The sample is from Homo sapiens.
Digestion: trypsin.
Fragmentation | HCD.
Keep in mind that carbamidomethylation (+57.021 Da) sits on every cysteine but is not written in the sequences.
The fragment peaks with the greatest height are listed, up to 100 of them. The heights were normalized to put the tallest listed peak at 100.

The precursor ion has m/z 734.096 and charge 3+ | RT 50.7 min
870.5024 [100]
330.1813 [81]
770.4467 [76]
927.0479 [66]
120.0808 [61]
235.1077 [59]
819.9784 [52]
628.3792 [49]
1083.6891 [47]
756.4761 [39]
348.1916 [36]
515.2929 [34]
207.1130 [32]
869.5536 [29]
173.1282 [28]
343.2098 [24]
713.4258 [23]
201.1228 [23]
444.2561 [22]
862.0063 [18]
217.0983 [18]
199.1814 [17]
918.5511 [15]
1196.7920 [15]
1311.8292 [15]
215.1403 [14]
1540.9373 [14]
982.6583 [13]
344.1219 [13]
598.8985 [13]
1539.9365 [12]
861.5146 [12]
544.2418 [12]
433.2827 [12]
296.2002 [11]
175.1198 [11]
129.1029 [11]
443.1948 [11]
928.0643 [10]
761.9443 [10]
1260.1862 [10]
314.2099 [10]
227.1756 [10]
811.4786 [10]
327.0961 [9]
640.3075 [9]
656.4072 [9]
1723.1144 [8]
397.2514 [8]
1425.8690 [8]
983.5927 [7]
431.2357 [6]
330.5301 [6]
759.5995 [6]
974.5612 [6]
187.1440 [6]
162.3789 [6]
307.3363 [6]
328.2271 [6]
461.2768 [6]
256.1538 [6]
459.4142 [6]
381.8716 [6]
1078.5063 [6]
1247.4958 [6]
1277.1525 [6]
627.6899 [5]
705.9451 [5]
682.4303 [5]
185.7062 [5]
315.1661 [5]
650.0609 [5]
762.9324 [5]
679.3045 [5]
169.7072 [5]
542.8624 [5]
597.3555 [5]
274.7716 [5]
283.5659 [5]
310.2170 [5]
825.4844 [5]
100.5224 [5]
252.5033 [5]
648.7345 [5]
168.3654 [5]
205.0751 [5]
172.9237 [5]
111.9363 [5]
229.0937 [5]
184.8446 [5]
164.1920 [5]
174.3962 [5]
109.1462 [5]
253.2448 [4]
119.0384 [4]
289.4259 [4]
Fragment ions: [(120.0808, "immonium F"), (173.1282, "internal-SI-28"), (175.1198, "y1"), (187.1440, "internal-LT-28"), (199.1814, "internal-IL-28"), (201.1228, "internal-SI"), (207.1130, "a2"), (215.1403, "internal-LT"), (217.0983, "b2-18"), (227.1756, "internal-IL"), (229.0937, "internal-NN"), (235.1077, "b2"), (314.2099, "internal-SIL"), (315.1661, "internal-TVN"), (330.1813, "b3-18"), (343.2098, "y3"), (344.1219, "internal-NND"), (348.1916, "b3"), (433.2827, "a4"), (444.2561, "y4"), (461.2768, "b4"), (515.2929, "y5"), (598.8985, "y11(2+)"), (628.3792, "y6"), (656.4072, "y12(2+)"), (713.4258, "y13(2+)"), (756.4761, "y7"), (761.9443, "y14-17(2+)"), (770.4467, "y14(2+)"), (811.4786, "y15-17(2+)"), (819.9784, "y15(2+)"), (861.5146, "y16-18(2+)"), (862.0063, "y16-17(2+)"), (869.5536, "y8"), (870.5024, "y16(2+)"), (918.5511, "y17-17(2+)"), (927.0479, "y17(2+)"), (982.6583, "y9"), (983.5927, "y18(2+)"), (1083.6891, "y10"), (1196.7920, "y11"), (1425.8690, "y13")]
Plausible peptides:
1. FSILTVNNDITLLKLATPAR	99%
PTMs: none | Elemental formula: C100H170N26O29 | Explained intensity: 76% | Bond coverage: 17 of 19 | Neutral mass: 2199.266 Da | Residues the ladder does not order: F1-S2, P18-A19